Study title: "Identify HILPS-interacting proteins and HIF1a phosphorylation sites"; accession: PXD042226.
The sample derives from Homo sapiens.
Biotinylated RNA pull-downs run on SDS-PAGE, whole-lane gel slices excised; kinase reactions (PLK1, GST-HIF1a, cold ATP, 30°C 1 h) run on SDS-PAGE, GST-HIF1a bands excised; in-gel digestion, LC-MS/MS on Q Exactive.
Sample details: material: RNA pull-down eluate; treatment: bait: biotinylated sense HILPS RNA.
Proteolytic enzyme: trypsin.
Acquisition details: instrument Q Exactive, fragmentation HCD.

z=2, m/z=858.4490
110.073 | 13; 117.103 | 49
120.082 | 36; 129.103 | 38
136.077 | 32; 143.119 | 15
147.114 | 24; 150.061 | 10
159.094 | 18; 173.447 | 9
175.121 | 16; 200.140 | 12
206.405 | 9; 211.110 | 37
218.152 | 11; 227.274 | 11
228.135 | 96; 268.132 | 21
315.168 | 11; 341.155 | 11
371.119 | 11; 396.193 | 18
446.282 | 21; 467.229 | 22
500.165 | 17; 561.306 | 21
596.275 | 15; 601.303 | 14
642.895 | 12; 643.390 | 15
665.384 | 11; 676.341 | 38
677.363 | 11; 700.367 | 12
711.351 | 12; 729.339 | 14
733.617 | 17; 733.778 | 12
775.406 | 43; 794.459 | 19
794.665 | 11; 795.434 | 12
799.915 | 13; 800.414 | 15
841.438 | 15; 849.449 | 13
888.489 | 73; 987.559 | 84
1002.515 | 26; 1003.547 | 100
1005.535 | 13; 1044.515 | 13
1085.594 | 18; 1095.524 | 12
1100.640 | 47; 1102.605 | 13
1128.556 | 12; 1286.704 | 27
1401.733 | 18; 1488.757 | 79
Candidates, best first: {"VQSDGQ[Deamidated]IVLVDDWIK": "probable, 95%"}
Modified residues: deamidation on Q6 | Formula: C77H122N18O26 | Share of listed intensity explained: 51% | Cleavages seen: 11 of 14 | Source protein: ATP-dependent RNA helicase A (DHX9, Q08211) | Position in protein: 1075-1089 | Taxon: Homo sapiens | Observed mass: 1714.883 Da
Fragment ions:
110.073 | 13 [n/a]; 117.103 | 49 [n/a]
120.082 | 36 [n/a]; 129.103 | 38 [y1-H2O]
136.077 | 32 [n/a]; 143.119 | 15 [n/a]
147.114 | 24 [y1]; 150.061 | 10 [n/a]
159.094 | 18 [immonium W]; 173.447 | 9 [n/a]
175.121 | 16 [n/a]; 200.140 | 12 [a2]
206.405 | 9 [n/a]; 211.110 | 37 [b2-NH3]
218.152 | 11 [n/a]; 227.274 | 11 [n/a]
228.135 | 96 [b2]; 268.132 | 21 [n/a]
315.168 | 11 [b3]; 341.155 | 11 [n/a]
371.119 | 11 [n/a]; 396.193 | 18 [n/a]
446.282 | 21 [y3]; 467.229 | 22 [n/a]
500.165 | 17 [n/a]; 561.306 | 21 [y4]
596.275 | 15 [n/a]; 601.303 | 14 [n/a]
642.895 | 12 [n/a]; 643.390 | 15 [n/a]
665.384 | 11 [n/a]; 676.341 | 38 [y5]
677.363 | 11 [n/a]; 700.367 | 12 [n/a]
711.351 | 12 [n/a]; 729.339 | 14 [b7]
733.617 | 17 [n/a]; 733.778 | 12 [n/a]
775.406 | 43 [y6]; 794.459 | 19 [n/a]
794.665 | 11 [n/a]; 795.434 | 12 [n/a]
799.915 | 13 [y14-H2O^2+]; 800.414 | 15 [y14-NH3^2+]
841.438 | 15 [n/a]; 849.449 | 13 [precursor-H2O^2+]
888.489 | 73 [y7]; 987.559 | 84 [y8]
1002.515 | 26 [n/a]; 1003.547 | 100 [n/a]
1005.535 | 13 [n/a]; 1044.515 | 13 [n/a]
1085.594 | 18 [n/a]; 1095.524 | 12 [n/a]
1100.640 | 47 [y9]; 1102.605 | 13 [n/a]
1128.556 | 12 [n/a]; 1286.704 | 27 [y11]
1401.733 | 18 [y12]; 1488.757 | 79 [y13]